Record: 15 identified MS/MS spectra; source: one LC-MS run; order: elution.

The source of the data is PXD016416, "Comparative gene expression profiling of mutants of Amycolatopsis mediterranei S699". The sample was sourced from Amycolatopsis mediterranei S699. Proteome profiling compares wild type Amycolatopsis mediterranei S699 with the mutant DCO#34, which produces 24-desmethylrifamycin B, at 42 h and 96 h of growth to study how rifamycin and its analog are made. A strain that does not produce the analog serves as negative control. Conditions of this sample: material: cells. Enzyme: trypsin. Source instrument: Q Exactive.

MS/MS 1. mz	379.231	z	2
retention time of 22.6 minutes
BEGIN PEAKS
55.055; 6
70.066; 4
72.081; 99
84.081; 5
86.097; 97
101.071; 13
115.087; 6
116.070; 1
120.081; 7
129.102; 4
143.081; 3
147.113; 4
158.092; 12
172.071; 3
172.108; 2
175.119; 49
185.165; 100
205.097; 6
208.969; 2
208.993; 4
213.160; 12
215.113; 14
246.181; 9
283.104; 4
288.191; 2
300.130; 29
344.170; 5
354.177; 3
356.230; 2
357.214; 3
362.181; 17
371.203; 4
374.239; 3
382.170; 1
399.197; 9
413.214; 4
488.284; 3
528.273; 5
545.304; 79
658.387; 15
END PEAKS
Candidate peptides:
  VIGNQVK (prob. 99%)
Modified residues: none; Elemental formula: C33H60N10O10; Matched intensity: 77%; Bond coverage: 6 of 6
What each peak is: 185.165 a2, 72.081 immonium V, 86.097 immonium L/I, 545.304 y5, 300.130 int GNQ, 658.387 y6, 101.071 immonium Q, 213.160 b2, 246.181 y2, 399.197 int GNQV, 528.273 y5-NH3, 84.081 immonium K-NH3, 147.113 y1, 129.102 y1-H2O, 413.214 int IGNQ, 374.239 y3, 357.214 y3-NH3, 488.284 y4, 172.071 int GN, 356.230 y3-H2O

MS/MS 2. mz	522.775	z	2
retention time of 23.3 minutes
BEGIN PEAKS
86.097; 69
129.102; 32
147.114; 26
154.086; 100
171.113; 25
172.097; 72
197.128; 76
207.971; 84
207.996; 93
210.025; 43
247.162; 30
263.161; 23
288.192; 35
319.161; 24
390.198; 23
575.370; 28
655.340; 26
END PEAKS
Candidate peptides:
  RGGGDVLAGDK (prob. 90%)
Modified residues: none; Elemental formula: C42H73N15O16; Matched intensity: 25%; Bond coverage: 3 of 10
What each peak is: 86.097 immonium L/I, 129.102 y1-H2O, 147.114 y1, 655.340 b7, 319.161 y3, 390.198 y4

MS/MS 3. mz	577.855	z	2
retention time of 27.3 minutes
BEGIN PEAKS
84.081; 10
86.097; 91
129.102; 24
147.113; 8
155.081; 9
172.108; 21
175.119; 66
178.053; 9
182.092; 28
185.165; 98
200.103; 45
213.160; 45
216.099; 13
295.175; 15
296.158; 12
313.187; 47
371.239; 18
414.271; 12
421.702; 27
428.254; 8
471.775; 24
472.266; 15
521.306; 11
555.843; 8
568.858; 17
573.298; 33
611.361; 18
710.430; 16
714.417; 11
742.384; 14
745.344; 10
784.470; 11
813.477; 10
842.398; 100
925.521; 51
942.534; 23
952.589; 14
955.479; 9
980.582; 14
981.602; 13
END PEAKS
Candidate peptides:
  LVSQVTRPVR (prob. 99%)
Modified residues: none; Elemental formula: C50H91N17O14; Matched intensity: 52%; Bond coverage: 5 of 9
What each peak is: 185.165 a2, 86.097 immonium L/I, 175.119 y1, 925.521 y8-NH3, 213.160 b2, 471.775 y8^2, 942.534 y8, 611.361 y5-NH3, 371.239 y3, 568.858 precursor-H2O^2, 710.430 y6-NH3, 980.582 b9, 952.589 a9, 216.099 int SQ, 521.306 y9^2, 784.470 b7, 428.254 b4
Looks chimeric with: QAIPGDTPAER, charge 2, m/z 577.79; its peaks: 200.103 b2, 313.187 b3, 573.298 y5, 745.344 y7, 842.398 y8, 955.479 y9

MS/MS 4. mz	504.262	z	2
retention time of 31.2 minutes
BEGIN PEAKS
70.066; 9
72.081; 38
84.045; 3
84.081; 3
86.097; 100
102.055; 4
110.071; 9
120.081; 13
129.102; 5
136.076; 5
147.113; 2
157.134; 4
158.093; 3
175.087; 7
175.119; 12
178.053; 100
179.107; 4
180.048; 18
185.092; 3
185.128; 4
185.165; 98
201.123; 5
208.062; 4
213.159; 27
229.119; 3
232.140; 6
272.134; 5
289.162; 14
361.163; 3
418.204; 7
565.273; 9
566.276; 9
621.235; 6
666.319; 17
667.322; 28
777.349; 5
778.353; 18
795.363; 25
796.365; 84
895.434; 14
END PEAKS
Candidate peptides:
  LVETFENR (prob. 99%)
Modified residues: none; Elemental formula: C44H70N12O15; Matched intensity: 53%; Bond coverage: 6 of 7
What each peak is: 86.097 immonium L/I, 185.165 a2, 72.081 immonium V, 213.159 b2, 795.363 y6, 666.319 y5, 289.162 y2, 120.081 immonium F, 175.119 y1, 565.273 y4, 418.204 y3, 777.349 y6-H2O, 272.134 y2-NH3, 201.123 int VE-CO, 102.055 immonium E, 229.119 int VE, 84.045 immonium E-H2O, 158.093 y1-NH3

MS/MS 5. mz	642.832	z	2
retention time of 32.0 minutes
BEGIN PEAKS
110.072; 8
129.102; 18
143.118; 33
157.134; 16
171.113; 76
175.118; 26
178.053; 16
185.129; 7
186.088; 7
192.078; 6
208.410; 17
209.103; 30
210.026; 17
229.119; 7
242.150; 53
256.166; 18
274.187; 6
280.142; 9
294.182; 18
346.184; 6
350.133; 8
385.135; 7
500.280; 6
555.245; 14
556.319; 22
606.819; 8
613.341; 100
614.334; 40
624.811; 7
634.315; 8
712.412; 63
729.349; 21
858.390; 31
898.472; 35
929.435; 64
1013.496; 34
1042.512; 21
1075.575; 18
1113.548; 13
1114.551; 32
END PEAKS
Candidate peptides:
  VATDGEVGPLGNR (prob. 99%)
Modified residues: none; Elemental formula: C53H89N17O20; Matched intensity: 50%; Bond coverage: 8 of 12
What each peak is: 613.341 y6, 171.113 b2, 712.412 y7, 898.472 y9, 1013.496 y10, 143.118 a2, 1114.551 y11, 175.118 y1, 556.319 y5, 729.349 b8, 555.245 b6-H2O, 634.315 precursor-NH3^2, 229.119 int EV, 346.184 y3
Looks chimeric with: VAALAEDNPEVR, charge 2, m/z 642.34; its peaks: 242.150 b3, 274.187 y2, 500.280 y4, 858.390 y7, 929.435 y8, 1042.512 y9, 1113.548 y10

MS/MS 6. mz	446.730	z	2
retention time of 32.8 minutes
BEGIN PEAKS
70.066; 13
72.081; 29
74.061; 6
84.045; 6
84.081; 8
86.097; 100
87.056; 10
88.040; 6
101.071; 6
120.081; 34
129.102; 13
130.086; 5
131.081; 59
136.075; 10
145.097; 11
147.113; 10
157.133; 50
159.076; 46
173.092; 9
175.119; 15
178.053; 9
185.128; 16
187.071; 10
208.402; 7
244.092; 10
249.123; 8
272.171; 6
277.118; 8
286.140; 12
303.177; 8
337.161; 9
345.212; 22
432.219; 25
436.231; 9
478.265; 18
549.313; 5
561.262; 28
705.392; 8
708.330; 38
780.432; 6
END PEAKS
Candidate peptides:
  ALFEEAGR (prob. 99%)
Modified residues: none; Elemental formula: C39H61N11O13; Matched intensity: 47%; Bond coverage: 5 of 7
What each peak is: 86.097 immonium L/I, 157.133 a2, 708.330 y6, 120.081 immonium F, 561.262 y5, 432.219 y4, 185.128 b2, 175.119 y1, 277.118 int FE, 303.177 y3, 249.123 int FE-CO, 84.045 immonium E-H2O

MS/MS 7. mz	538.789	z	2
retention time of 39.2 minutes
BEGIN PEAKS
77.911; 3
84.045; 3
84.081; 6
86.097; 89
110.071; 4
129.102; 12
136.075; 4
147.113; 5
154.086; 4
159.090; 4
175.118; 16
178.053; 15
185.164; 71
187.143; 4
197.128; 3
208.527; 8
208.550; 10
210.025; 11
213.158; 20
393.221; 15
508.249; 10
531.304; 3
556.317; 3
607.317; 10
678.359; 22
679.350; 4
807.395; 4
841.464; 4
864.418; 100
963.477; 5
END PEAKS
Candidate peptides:
  LVGEAVDAFR (prob. 99%)
Modified residues: none; Elemental formula: C48H77N13O15; Matched intensity: 77%; Bond coverage: 8 of 9
What each peak is: 864.418 y8, 86.097 immonium L/I, 185.164 a2, 678.359 y6, 213.158 b2, 175.118 y1, 393.221 y3, 508.249 y4, 607.317 y5, 963.477 y9, 807.395 y7, 84.045 immonium E-H2O

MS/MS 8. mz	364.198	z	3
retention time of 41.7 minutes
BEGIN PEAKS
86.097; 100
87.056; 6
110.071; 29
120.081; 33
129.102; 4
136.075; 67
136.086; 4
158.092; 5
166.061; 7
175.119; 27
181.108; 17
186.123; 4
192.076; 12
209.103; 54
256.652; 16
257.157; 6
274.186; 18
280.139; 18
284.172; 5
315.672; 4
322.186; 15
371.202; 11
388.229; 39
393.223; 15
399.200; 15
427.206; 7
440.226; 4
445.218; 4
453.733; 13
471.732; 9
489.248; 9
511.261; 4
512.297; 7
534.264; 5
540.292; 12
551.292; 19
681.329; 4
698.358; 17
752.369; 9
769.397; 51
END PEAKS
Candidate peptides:
  IAHAFYNVR (prob. 99%)
Modified residues: none; Elemental formula: C51H75N15O12; Matched intensity: 88%; Bond coverage: 8 of 8
What each peak is: 86.097 immonium L/I, 136.075 immonium Y, 209.103 int AH, 769.397 y6, 388.229 y3, 120.081 immonium F, 110.071 immonium H, 175.119 y1, 551.292 y4, 274.186 y2, 280.139 int AHA, 698.358 y5, 181.108 int AH-CO, 393.223 b4, 322.186 b3, 453.733 y7^2, 540.292 b5, 371.202 y3-NH3, 489.248 y8^2, 752.369 y6-NH3, 427.206 int AHAF, 512.297 a5, 257.157 y2-NH3, 87.056 immonium N, 534.264 y4-NH3, 158.092 y1-NH3, 681.329 y5-NH3, 445.218 y7-NH3^2

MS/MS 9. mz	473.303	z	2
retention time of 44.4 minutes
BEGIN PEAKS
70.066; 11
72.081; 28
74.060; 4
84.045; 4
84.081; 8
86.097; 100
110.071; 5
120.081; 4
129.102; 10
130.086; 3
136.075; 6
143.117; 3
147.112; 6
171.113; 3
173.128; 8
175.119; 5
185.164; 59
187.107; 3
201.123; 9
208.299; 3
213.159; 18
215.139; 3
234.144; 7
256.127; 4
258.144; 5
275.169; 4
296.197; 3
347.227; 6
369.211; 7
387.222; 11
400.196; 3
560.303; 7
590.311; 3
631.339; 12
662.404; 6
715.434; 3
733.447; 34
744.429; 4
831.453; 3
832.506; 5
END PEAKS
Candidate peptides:
  LVATTLISK (prob. 99%)
Modified residues: none; Elemental formula: C43H80N10O13; Matched intensity: 78%; Bond coverage: 6 of 8
What each peak is: 86.097 immonium L/I, 185.164 a2, 733.447 y7, 72.081 immonium V, 213.159 b2, 387.222 int ATTL, 129.102 y1-H2O, 201.123 int IS, 173.128 int IS-CO, 84.081 immonium K-NH3, 234.144 y2, 347.227 y3, 662.404 y6, 147.112 y1, 832.506 y8, 74.060 immonium T, 715.434 y7-H2O, 215.139 int TL, 171.113 int VA, 130.086 y1-NH3, 143.117 int VA-CO

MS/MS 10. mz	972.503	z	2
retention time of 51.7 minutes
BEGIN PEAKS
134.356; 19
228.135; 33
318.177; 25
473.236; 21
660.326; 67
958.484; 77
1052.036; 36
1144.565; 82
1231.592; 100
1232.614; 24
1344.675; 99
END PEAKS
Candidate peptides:
  GAPSSTVLSWAQVAEAAGGGK (prob. 90%)
Modified residues: none; Elemental formula: C84H134N24O29; Matched intensity: 77%; Bond coverage: 6 of 20
What each peak is: 1231.592 y13, 1344.675 y14, 1144.565 y12, 958.484 y11, 660.326 y8, 318.177 y4

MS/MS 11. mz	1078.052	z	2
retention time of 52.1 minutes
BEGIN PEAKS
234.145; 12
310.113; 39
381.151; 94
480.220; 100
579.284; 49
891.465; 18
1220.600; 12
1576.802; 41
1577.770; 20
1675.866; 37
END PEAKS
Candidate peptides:
  DGHAVVSGLVDDVITSENLSK (prob. 90%)
Modified residues: none; Elemental formula: C91H151N25O35; Matched intensity: 95%; Bond coverage: 7 of 20
What each peak is: 480.220 b5, 381.151 b4, 579.284 b6, 1576.802 y15, 310.113 b3, 1675.866 y16, 891.465 y8, 1220.600 y11, 234.145 y2

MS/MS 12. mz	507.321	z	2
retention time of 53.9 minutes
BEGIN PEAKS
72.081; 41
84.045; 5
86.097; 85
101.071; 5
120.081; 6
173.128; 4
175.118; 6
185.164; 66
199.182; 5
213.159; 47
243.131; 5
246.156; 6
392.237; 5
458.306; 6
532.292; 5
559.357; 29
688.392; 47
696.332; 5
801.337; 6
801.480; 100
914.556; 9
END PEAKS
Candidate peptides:
  VLLETLVAR (prob. 99%)
Modified residues: none; Elemental formula: C46H84N12O13; Matched intensity: 93%; Bond coverage: 7 of 8
What each peak is: 801.480 y7, 86.097 immonium L/I, 185.164 a2, 688.392 y6, 213.159 b2, 72.081 immonium V, 559.357 y5, 914.556 y8, 458.306 y4, 175.118 y1, 246.156 y2, 84.045 immonium E-H2O, 243.131 int LE, 392.237 y7-H2O^2

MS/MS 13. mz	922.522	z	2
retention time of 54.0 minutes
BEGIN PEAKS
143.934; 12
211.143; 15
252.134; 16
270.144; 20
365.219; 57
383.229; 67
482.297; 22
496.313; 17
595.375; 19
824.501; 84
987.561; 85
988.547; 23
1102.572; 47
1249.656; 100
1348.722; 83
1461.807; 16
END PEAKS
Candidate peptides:
  LPATLVFDYPTPVALAR (prob. 90%)
Modified residues: none; Elemental formula: C88H138N20O23; Matched intensity: 88%; Bond coverage: 6 of 16
What each peak is: 1249.656 y11, 987.561 y9, 824.501 y8, 1348.722 y12, 383.229 b4, 365.219 b4-H2O, 482.297 int PATLV, 270.144 int PAT, 595.375 b6, 496.313 b5, 252.134 int PAT-H2O, 1461.807 y13, 211.143 b2

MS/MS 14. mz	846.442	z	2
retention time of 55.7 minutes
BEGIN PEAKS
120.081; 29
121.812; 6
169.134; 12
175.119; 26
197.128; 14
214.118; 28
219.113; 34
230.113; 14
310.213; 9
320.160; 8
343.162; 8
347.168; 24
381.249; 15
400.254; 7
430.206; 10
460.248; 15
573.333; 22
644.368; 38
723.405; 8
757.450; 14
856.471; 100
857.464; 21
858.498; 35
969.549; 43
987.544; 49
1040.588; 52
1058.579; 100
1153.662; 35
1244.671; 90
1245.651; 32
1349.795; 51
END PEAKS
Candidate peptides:
  FATQWAETLALLGDR (prob. 99%)
Modified residues: none; Elemental formula: C77H118N20O23; Matched intensity: 63%; Bond coverage: 12 of 14
What each peak is: 1058.579 y10, 1244.671 y11, 1040.588 y10-H2O, 987.544 y9, 969.549 y9-H2O, 644.368 y6, 858.498 y8, 219.113 b2, 120.081 immonium F, 175.119 y1, 347.168 y3, 573.333 y5, 460.248 y4, 757.450 y7, 230.113 int TQ, 430.206 b4-H2O, 320.160 b3

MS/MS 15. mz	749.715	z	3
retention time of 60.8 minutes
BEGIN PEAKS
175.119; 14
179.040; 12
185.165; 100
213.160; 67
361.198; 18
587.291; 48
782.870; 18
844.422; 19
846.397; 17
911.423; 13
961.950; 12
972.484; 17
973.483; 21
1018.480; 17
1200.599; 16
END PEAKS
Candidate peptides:
  LVLTEQDTFLDGAEKPEWR (prob. 90%)
Modified residues: none; Elemental formula: C101H155N25O33; Matched intensity: 82%; Bond coverage: 8 of 18
What each peak is: 185.165 a2, 213.160 b2, 587.291 y4, 973.483 y8 isotope, 844.422 y6, 361.198 y2, 846.397 y14^2, 972.484 y8, 1200.599 y10, 175.119 y1